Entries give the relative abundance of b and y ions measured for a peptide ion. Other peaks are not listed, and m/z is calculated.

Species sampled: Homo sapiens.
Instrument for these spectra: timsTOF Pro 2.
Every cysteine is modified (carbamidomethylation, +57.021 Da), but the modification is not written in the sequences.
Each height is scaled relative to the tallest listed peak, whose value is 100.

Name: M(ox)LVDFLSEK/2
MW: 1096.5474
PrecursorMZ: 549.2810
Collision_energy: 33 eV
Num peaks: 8
261.127 95 b2+
276.155 87 y2+
360.195 47 b3+
363.187 100 y3+
476.271 78 y4+
822.407 39 b7+
837.435 62 y7+
950.519 91 y8+

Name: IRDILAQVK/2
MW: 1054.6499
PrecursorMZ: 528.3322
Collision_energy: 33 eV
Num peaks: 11
246.181 30 y2+
374.240 35 y3+
385.219 49 b3+
445.277 27 y4+
498.303 28 b4+
558.361 33 y5+
611.388 100 b5+
682.425 77 b6+
786.472 35 y7+
810.483 70 b7+
909.552 36 b8+

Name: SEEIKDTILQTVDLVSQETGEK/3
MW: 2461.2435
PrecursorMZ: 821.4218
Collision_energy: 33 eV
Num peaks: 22
333.177 77 y3+
346.124 50 b3+
434.225 65 y4+
459.209 57 b4+
563.267 58 y5+
579.306 73 b10++
629.830 44 b11++
679.364 77 b12++
691.326 63 y6+
736.878 72 b13++
778.358 52 y7+
793.420 100 b14++
803.378 67 b7+
842.954 79 b15++
877.426 73 y8+
916.462 72 b8+
990.510 57 y9+
1029.546 78 b9+
1065.544 48 b19++
1105.537 80 y10+
1158.576 98 b21++
1305.653 15 y12+

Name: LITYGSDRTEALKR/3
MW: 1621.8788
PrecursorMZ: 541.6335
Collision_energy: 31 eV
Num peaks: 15
227.175 1 b2+
303.214 5 y2+
328.223 3 b3+
416.298 5 y3+
437.267 6 y7++
487.335 7 y4+
491.286 3 b4+
494.780 7 y8++
538.296 6 y9++
566.807 34 y10++
616.378 2 y5+
648.339 30 y11++
698.863 100 y12++
717.425 4 y6+
755.405 11 y13++